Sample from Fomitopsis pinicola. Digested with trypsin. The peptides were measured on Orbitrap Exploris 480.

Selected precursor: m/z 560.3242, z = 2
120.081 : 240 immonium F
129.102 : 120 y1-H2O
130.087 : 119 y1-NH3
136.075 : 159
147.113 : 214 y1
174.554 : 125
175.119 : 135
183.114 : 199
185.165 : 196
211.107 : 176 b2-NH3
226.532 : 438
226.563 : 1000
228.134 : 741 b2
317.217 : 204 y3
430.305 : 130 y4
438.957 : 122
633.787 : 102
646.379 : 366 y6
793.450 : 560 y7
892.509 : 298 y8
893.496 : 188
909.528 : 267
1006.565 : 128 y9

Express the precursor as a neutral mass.
Using (m/z − 1.00728) × 2, the mass is 1118.634 Da.

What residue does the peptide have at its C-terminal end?
Lysine, i.e. K.

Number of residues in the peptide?
Peptide length = 10 residues.

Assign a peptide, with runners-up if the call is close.
LNVFSELGIK - 99%

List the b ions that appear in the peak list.
b2.